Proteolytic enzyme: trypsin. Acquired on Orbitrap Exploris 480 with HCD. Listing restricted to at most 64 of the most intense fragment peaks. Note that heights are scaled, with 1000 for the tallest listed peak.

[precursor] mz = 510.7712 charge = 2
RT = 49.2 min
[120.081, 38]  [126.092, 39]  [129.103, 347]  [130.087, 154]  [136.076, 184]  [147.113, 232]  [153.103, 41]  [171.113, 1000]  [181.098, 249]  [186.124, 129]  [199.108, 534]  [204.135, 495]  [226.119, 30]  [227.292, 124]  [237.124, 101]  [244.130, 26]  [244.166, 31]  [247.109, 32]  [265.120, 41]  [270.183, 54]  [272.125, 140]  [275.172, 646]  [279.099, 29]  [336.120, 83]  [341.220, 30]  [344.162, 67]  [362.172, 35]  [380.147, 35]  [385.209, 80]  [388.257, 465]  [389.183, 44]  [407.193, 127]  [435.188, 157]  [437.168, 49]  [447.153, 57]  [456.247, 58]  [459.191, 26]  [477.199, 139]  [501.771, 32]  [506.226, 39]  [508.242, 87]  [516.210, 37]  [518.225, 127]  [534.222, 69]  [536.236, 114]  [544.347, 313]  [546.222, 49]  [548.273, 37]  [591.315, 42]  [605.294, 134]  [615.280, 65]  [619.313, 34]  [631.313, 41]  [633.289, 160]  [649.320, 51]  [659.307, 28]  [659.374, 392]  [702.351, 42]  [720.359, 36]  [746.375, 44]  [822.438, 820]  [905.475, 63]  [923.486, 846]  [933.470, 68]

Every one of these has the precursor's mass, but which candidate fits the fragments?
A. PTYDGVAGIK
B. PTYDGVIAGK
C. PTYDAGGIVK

B, sequence PTYDGVIAGK. Matched fragment ions of the b and y series: 12 for A, 15 for B and 8 for C.

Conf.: 0.99
Fragment ions:
171.113,a_2
923.486,y_9
822.438,y_8
275.172,y_3
199.108,b_2
204.135,y_2
388.257,y_4
659.374,y_7
129.103,y_1-H2O
544.347,y_6
181.098,b_2-H2O
147.113,y_1
136.076,imm(Y)
633.289,b_6
435.188,YDGV internal
130.087,y_1-NH3
272.125,DGV internal
477.199,b_4
605.294,a_6
186.124,y_2-H2O
237.124,TY-CO internal
336.120,YDG internal
385.209,DGVI internal
534.222,b_5
344.162,b_3-H2O
615.280,b_6-H2O
905.475,y_9-H2O
270.183,GVI internal
437.168,TYDG internal
746.375,b_7
265.120,TY internal
506.226,a_5
516.210,b_5-H2O
380.147,TYD internal
362.172,b_3
247.109,TY-H2O internal
501.771,p-H2O++
244.166,y_5++
341.220,GVIA internal
279.099,YD internal
459.191,b_4-H2O